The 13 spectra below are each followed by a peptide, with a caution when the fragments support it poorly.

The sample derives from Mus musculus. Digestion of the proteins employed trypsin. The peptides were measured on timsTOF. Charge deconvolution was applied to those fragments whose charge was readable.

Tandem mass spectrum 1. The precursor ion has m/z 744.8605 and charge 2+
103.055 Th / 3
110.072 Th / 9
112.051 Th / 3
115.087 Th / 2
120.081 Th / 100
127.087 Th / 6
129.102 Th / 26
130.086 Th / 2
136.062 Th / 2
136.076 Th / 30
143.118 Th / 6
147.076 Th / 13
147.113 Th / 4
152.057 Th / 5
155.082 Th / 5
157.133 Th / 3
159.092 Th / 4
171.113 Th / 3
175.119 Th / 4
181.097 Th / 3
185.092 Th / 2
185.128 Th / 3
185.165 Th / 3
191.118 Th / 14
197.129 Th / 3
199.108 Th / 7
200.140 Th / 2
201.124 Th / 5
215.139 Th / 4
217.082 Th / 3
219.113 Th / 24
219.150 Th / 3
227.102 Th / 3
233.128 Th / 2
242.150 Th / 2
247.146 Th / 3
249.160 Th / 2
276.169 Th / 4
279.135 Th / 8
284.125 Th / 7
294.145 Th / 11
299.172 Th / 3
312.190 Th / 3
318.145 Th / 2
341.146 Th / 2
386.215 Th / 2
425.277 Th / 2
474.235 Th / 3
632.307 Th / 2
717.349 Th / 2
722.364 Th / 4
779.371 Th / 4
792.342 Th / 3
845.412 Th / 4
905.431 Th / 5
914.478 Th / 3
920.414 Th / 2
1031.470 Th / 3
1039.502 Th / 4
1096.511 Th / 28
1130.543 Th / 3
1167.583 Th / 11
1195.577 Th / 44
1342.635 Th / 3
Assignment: KFYGPEGPYGVFAG
Match probability: 99%
Could also be: none
PTMs: none; Precursor error: -1.4 ppm; Backbone bonds with an ion: 5 of 13; Protein's organism: Mus musculus
Fragment matches: 147.076 y2, 294.145 y3, 276.169 b2, 779.371 b7, 1096.511 b10, 1195.577 b11, 1342.635 b12, 1167.583 a11, 127.087 int. GP-CO, 155.082 int. GP, 191.118 int. FA-CO, 199.108 int. PE-CO, 219.113 int. FA, 219.150 int. VF-CO, 227.102 int. PE, 247.146 int. VF, 284.125 int. GPE, 318.145 int. YGP, 341.146 int. GPEG, 120.081 F immonium, 136.076 Y immonium

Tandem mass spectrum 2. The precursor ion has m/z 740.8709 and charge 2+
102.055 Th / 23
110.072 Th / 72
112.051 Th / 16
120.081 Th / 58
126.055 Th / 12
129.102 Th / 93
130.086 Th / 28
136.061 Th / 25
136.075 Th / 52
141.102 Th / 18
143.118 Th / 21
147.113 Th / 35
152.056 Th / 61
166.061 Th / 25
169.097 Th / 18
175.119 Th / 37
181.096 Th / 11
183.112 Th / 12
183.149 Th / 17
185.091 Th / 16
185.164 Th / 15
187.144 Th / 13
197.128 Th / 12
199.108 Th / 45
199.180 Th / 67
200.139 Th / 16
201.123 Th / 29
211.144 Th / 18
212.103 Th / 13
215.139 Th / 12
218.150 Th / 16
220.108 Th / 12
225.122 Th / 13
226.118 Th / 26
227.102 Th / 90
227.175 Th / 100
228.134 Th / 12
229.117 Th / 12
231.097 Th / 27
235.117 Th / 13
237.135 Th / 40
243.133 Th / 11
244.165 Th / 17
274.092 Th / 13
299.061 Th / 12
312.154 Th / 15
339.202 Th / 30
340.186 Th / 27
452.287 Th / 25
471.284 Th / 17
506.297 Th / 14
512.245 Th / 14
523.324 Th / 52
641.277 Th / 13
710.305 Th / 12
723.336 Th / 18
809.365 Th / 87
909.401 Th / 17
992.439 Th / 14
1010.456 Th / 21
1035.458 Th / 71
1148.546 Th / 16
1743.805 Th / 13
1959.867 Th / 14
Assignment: HPSSDSVAQTPELL
Match probability: 50%
Could also be: KMPLSMSNTTGGQK with an M+1 precursor (15%)
More than one peptide fits the precursor and some of the fragments.
Fragment matches (best match): 471.284 y4, 235.117 b2, 710.305 b7, 909.401 b9, 1010.456 b10, 227.175 y2-H2O, 992.439 b10-H2O, 102.055 E immonium, 110.072 H immonium

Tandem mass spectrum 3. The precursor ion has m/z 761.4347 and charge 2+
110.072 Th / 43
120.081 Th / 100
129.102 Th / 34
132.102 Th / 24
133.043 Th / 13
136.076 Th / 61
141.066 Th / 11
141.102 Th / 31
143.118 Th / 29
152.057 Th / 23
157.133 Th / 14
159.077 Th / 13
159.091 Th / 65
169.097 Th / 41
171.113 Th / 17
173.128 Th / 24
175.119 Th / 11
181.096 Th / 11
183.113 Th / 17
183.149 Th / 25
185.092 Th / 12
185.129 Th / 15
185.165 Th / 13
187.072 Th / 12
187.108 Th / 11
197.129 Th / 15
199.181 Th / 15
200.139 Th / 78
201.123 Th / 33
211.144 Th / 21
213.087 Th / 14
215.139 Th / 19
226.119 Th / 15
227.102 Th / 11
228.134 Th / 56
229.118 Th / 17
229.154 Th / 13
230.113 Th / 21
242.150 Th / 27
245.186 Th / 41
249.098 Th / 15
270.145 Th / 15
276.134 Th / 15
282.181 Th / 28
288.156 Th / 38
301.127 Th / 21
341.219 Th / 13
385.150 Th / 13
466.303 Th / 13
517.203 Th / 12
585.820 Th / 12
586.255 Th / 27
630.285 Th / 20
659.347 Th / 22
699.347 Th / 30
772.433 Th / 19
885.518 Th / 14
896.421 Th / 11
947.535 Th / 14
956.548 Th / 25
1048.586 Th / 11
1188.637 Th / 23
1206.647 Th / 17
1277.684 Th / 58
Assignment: NILQLHDLTTGALL
Match probability: 99%
Could also be: none
PTMs: none; Precursor error: -0.9 ppm; Backbone bonds with an ion: 7 of 13; Protein's organism: Mus musculus
Fragment matches: 132.102 y1, 245.186 y2, 228.134 b2, 341.219 b3, 947.535 b8, 1048.586 b9, 1206.647 b11, 1277.684 b12, 1188.637 b11-H2O, 200.139 a2, 230.113 int. TGA, 242.150 int. GAL, 110.072 H immonium

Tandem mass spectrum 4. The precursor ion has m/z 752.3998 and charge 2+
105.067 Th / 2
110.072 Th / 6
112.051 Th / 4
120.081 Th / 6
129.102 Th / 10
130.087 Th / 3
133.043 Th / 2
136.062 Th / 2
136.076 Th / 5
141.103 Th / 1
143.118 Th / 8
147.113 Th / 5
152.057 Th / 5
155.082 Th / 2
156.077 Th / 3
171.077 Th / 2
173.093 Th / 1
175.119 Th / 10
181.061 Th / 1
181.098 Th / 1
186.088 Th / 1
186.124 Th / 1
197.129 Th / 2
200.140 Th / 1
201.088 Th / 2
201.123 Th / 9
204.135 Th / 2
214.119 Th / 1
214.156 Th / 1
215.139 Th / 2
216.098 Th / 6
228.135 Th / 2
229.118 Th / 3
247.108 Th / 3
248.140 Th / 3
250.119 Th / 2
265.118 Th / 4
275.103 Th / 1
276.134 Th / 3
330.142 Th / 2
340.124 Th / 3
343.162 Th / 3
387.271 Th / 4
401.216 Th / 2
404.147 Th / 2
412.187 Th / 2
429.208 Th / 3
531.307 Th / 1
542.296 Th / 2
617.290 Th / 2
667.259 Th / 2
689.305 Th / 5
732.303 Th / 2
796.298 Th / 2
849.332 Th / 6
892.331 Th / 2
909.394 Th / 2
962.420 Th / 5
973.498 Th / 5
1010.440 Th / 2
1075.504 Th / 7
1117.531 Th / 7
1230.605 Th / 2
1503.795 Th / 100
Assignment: [Carbamidomethyl]-AFVRPSGTEDIVR
Match probability: 35%
Could also be: none
Fragment matches: 175.119 y1, 387.271 y3, 973.498 y9, 276.134 b2, 531.307 b4, 1117.531 b10, 1230.605 b11, 248.140 a2, 1503.795 precursor, 120.081 F immonium

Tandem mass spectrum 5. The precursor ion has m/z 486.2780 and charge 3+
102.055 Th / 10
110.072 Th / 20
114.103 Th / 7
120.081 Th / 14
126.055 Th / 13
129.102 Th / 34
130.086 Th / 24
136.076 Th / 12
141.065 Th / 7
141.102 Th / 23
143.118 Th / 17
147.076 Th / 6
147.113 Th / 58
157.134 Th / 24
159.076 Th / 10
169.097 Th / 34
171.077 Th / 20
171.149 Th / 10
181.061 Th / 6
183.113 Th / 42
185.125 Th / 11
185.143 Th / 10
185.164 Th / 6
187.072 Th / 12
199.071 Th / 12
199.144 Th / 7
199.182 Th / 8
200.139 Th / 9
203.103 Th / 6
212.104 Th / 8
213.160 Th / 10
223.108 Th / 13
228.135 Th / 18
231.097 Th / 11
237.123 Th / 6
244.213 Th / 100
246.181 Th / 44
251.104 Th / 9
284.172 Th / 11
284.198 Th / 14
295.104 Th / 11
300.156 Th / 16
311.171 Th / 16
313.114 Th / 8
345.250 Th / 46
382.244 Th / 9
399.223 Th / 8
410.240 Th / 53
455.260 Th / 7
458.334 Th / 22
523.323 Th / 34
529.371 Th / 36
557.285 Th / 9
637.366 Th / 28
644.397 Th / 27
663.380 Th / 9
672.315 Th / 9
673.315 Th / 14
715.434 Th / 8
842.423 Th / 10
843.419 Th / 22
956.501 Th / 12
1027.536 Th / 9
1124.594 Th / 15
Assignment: IDVAVNCAGIAVAIK
Match probability: 35%
Could also be: LNTEVREIGPLSK with an M+1 precursor (5%)
More than one peptide fits the precursor and some of the fragments.
Fragment matches (best match): 147.113 y1, 399.223 b4, 843.419 b9, 956.501 b10, 1027.536 b11, 129.102 y1-H2O, 130.086 y1-NH3, 663.380 y14-H2O++

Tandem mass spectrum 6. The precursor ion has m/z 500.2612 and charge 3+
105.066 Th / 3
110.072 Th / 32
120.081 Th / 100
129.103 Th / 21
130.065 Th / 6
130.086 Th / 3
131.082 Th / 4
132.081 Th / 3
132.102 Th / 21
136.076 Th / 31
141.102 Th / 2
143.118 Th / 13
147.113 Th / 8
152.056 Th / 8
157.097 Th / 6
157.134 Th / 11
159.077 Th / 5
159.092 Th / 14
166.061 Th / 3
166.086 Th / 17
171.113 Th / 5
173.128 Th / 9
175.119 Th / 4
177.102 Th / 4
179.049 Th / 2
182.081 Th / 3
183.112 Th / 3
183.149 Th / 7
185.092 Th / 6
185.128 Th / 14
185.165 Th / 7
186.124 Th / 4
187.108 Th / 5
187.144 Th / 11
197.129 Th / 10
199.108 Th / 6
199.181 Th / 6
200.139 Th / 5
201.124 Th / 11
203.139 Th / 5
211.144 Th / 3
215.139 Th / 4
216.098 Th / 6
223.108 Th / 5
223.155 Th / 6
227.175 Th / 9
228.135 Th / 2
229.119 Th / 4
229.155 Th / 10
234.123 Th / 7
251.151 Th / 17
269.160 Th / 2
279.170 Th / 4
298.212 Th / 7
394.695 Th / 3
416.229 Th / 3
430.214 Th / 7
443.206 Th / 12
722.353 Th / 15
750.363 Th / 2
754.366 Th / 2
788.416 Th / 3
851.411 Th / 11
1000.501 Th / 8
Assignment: unassigned

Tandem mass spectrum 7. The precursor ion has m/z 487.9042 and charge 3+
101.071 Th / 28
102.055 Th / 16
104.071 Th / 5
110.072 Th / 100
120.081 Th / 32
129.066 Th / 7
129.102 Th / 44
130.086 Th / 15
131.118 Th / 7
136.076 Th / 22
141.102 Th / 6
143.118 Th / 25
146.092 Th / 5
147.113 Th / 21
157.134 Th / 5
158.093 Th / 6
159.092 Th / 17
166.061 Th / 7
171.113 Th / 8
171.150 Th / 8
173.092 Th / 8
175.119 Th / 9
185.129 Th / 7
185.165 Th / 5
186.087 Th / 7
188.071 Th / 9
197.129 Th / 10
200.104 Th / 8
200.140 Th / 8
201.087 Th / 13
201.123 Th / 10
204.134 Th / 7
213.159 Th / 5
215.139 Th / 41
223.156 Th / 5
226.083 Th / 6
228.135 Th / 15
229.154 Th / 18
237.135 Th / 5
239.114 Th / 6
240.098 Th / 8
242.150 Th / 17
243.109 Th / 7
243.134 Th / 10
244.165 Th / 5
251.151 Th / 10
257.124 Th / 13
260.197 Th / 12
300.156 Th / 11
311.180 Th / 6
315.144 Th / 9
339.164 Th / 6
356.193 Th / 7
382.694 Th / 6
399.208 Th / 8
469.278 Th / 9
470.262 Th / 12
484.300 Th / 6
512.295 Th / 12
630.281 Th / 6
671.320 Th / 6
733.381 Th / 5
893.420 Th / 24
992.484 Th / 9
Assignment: RNQLHDEVHQW
Match probability: 55%
Could also be: none
Fragment matches: 399.208 b3, 512.295 b4, 382.694 b6++, 893.420 b7, 992.484 b8, 315.144 y2-H2O, 484.300 a4, 356.193 int. NQL, 101.071 Q immonium, 102.055 E immonium, 110.072 H immonium, 159.092 W immonium

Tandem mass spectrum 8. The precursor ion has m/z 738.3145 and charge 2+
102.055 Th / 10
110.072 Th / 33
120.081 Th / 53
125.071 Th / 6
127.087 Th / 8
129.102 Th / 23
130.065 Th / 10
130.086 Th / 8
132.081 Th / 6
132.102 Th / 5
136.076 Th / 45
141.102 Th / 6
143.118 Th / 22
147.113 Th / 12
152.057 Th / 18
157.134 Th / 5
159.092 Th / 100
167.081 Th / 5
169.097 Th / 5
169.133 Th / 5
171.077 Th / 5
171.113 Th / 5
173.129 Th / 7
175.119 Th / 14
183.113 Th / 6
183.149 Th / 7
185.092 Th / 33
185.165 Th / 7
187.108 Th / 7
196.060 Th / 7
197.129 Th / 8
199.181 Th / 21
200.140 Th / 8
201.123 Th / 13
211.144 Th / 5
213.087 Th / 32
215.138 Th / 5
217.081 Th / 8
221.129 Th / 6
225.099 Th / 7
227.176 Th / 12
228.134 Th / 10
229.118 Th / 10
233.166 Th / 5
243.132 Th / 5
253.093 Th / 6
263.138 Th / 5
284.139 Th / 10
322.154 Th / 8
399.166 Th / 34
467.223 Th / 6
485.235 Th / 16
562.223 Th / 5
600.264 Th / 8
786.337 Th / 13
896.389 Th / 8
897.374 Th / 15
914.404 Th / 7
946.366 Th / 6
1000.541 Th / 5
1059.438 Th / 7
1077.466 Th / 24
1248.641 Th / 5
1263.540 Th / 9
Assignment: DPWYQWDHSEL
Match probability: 99%
Could also be: none
PTMs: none; Precursor error: -0.6 ppm; Backbone bonds with an ion: 7 of 10
Fragment matches: 132.102 y1, 485.235 y4, 600.264 y5, 786.337 y6, 914.404 y7, 1077.466 y8, 1263.540 y9, 213.087 b2, 399.166 b3, 562.223 b4, 243.132 y2-H2O, 467.223 y4-H2O, 896.389 y7-H2O, 897.374 y7-NH3, 1059.438 y8-H2O, 185.092 a2, 217.081 int. SE, 225.099 int. HS, 253.093 int. DH, 284.139 int. PW, 102.055 E immonium, 110.072 H immonium, 136.076 Y immonium, 159.092 W immonium

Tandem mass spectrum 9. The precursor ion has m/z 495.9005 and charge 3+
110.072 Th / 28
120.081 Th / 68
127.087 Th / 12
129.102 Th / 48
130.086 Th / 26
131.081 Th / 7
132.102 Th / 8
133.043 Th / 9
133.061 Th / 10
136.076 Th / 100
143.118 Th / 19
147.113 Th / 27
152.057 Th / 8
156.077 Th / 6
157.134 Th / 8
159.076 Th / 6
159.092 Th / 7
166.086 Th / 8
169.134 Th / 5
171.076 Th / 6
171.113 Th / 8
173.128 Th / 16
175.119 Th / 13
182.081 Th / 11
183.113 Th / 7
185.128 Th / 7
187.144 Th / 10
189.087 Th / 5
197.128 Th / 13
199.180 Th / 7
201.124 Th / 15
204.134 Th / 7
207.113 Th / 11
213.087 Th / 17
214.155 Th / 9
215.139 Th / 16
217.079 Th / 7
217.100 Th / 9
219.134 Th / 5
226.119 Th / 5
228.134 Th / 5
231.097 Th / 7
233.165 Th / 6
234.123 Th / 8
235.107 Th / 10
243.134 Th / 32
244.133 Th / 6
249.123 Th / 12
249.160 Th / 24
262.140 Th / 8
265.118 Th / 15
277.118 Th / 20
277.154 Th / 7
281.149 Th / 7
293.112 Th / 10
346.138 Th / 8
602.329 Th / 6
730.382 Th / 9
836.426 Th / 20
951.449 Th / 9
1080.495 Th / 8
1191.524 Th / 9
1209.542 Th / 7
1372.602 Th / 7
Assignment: IYEEN[Deamidated]DRGVFDK
Match probability: 99%
Could also be: none
PTMs: deamidation on N5; Precursor error: +0.9 ppm; Backbone bonds with an ion: 7 of 11; Protein's organism: Mus musculus
Fragment matches: 147.113 y1, 262.140 y2, 836.426 y7, 951.449 y8, 1080.495 y9, 1209.542 y10, 1372.602 y11, 277.154 b2, 129.102 y1-H2O, 130.086 y1-NH3, 1191.524 y10-H2O, 249.160 a2, 120.081 F immonium, 136.076 Y immonium

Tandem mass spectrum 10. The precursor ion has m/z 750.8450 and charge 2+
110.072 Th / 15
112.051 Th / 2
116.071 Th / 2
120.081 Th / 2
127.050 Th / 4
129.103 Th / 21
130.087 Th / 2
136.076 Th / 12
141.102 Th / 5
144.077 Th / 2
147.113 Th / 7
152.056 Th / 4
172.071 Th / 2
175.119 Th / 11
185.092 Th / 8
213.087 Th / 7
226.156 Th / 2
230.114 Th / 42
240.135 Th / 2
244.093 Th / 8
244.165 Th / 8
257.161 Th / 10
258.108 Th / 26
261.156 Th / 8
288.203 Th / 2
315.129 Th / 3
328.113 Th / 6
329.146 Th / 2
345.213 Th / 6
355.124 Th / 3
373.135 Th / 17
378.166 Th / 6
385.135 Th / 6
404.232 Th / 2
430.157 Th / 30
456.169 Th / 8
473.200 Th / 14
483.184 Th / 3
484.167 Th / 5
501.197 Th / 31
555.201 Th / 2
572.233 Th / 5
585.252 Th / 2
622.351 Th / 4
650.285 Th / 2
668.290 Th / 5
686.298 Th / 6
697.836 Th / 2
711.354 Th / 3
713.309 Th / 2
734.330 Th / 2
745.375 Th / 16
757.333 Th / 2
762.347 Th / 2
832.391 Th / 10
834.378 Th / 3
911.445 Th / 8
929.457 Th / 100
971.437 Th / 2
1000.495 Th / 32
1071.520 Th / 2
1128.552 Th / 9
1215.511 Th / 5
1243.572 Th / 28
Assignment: no reliable match

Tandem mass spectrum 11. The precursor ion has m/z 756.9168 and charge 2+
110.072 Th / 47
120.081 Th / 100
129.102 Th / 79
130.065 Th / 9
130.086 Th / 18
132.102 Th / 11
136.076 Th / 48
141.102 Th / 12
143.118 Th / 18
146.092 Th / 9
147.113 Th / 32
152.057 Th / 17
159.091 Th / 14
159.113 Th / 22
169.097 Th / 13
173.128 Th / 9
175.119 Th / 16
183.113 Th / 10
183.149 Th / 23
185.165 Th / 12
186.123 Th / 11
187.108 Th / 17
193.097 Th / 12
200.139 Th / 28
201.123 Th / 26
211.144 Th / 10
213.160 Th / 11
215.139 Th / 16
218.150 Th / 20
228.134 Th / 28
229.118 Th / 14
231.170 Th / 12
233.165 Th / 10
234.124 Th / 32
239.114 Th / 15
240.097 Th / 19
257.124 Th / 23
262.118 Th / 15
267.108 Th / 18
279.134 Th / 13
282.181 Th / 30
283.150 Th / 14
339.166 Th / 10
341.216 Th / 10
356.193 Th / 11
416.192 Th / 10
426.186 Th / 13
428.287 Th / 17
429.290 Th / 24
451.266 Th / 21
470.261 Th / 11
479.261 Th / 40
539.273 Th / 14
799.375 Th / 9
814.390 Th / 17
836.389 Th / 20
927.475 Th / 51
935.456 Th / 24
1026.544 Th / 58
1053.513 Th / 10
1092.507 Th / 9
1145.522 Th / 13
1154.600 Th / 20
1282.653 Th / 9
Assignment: KPTETQELVQQVL
Match probability: 99%
Could also be: none
PTMs: none; Precursor error: -0.3 ppm; Backbone bonds with an ion: 6 of 12; Protein's organism: Mus musculus
Fragment matches: 132.102 y1, 231.170 y2, 814.390 b7, 927.475 b8, 1026.544 b9, 1154.600 b10, 1282.653 b11, 213.160 y2-H2O, 341.216 y3-H2O, 470.261 y4-NH3

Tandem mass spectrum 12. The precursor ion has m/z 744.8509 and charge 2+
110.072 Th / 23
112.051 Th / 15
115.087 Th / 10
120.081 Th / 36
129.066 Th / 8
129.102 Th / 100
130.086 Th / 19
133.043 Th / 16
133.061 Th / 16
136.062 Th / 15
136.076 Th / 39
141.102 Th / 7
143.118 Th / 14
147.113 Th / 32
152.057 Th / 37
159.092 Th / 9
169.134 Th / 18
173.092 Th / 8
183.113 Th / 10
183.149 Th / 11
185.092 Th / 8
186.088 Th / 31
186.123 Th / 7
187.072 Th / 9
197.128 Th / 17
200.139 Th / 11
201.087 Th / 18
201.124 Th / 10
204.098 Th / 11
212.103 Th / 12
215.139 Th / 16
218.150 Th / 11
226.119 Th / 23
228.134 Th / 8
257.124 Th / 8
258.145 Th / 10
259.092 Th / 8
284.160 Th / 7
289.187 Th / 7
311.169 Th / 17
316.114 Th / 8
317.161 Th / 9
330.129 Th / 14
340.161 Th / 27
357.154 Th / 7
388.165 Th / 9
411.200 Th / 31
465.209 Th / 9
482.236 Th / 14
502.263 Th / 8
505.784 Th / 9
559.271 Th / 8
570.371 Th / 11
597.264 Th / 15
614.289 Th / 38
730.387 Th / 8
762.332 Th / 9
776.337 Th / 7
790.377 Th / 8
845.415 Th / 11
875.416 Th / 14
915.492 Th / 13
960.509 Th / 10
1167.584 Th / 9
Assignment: ITC[Carbamidomethyl]LC[Carbamidomethyl]QVPQNAAN
Match probability: 90%
Could also be: none
PTMs: carbamidomethylation on C3 and carbamidomethylation on C5; Precursor error: +0.8 ppm; Backbone bonds with an ion: 5 of 12; Protein's organism: Mus musculus
Fragment matches: 133.061 y1, 204.098 y2, 614.289 y6, 215.139 b2, 776.337 b6, 875.416 b7, 186.088 y2-H2O, 187.072 y2-NH3, 257.124 y3-H2O, 597.264 y6-NH3, 197.128 b2-H2O, 133.043 C(cam) immonium

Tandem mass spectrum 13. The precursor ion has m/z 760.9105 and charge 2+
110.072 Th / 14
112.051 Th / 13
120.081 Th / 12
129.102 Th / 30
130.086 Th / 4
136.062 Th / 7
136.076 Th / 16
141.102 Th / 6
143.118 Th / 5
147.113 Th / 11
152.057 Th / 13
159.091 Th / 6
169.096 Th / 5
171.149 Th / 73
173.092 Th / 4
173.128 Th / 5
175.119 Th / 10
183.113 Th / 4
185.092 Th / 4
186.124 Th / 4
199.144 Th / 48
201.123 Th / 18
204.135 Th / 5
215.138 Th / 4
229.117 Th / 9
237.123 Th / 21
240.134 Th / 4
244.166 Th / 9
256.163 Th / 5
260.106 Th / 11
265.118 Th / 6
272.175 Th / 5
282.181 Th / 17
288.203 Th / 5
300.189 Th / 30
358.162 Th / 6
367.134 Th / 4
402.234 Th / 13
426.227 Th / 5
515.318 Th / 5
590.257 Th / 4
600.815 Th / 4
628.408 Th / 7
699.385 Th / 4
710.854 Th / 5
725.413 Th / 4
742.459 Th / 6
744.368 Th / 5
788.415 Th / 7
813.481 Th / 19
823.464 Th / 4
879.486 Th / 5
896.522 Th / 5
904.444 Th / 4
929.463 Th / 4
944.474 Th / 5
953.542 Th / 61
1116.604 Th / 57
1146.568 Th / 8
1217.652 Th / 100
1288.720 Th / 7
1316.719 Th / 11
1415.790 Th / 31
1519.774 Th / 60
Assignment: VVTYGM[Carbamidomethyl]ANLLTGPK
Match probability: 35%
Could also be: none
Fragment matches: 147.113 y1, 244.166 y2, 402.234 y4, 515.318 y5, 628.408 y6, 813.481 y8, 199.144 b2, 300.189 b3, 129.102 y1-H2O, 130.086 y1-NH3, 725.413 y7-NH3, 282.181 b3-H2O, 171.149 a2, 136.076 Y immonium